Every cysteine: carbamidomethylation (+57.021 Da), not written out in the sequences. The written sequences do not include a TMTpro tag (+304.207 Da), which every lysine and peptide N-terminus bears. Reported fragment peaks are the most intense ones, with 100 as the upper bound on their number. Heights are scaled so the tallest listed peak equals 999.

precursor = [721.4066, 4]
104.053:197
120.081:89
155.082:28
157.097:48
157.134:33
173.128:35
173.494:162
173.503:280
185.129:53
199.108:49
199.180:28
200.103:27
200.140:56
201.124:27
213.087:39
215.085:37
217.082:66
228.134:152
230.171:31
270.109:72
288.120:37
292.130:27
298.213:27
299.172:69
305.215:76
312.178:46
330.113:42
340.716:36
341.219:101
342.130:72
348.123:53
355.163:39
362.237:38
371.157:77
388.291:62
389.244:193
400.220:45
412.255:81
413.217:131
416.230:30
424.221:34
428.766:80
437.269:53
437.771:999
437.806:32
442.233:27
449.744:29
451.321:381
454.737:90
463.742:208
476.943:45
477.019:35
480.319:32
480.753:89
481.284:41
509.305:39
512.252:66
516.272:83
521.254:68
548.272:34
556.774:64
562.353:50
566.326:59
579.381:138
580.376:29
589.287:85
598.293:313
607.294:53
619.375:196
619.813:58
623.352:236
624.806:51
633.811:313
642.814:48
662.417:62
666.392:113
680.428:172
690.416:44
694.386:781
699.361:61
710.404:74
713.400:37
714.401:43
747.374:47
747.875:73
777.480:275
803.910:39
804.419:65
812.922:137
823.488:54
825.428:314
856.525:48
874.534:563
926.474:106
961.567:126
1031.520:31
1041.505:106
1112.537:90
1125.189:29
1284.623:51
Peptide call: GFGGAMTDATALNILALSPPTQK - 0.99
Molecular formula: C116[13C]14H214N28[15N]4O38S | Monoisotopic mass: 2881.5869 Da | Share of listed intensity explained: 62% | Bonds covered: 16 of 22 | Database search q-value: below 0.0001 | Protein match: Lysosomal acid glucosylceramidase (Gba1, P17439) | Neutral mass: 2881.597 Da | Residues whose order the peaks leave open: T10-A11, L12-L17
Identified fragments:
m/z 437.771: y5++
m/z 694.386: b5
m/z 874.534: y5
m/z 451.321: y1
m/z 825.428: b6
m/z 777.480: y4
m/z 623.352: b4
m/z 104.053: imm M
m/z 389.244: y4++
m/z 680.428: y3
m/z 228.134: int(LN)
m/z 579.381: y2
m/z 961.567: y6
m/z 666.392: a5
m/z 1041.505: b8
m/z 926.474: b7
m/z 341.219: int(LNI)
m/z 1112.537: b9
m/z 120.081: imm F
m/z 412.255: int(ALNI)
m/z 428.766: y5-H2O++
m/z 305.215: tag ion
m/z 270.109: int(TDA-H2O)
m/z 299.172: int(ALN)
m/z 217.082: int(TD)
m/z 662.417: y3-H2O
m/z 566.326: b3
m/z 200.140: int(LN-CO)
m/z 185.129: int(AL)
m/z 348.123: int(MTD)
m/z 1284.623: b11
m/z 562.353: y2-NH3
m/z 199.108: int(PT)
m/z 856.525: y5-H2O
m/z 400.220: int(TALN)
m/z 330.113: int(MTD-H2O)
m/z 481.284: y6++
m/z 509.305: b2
m/z 362.237: b1
m/z 288.120: int(TDA)
m/z 340.716: y3++
m/z 173.128: int(LS-CO)
m/z 424.221: int(PPTQ)
m/z 157.134: int(AL-CO)
m/z 201.124: int(LS)
m/z 298.213: int(ILA)

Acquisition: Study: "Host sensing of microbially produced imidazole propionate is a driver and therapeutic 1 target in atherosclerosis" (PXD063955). The specimen is from Mus musculus. Enzyme: trypsin. The fragmentation method was HCD, and the measurements were made on Orbitrap Fusion.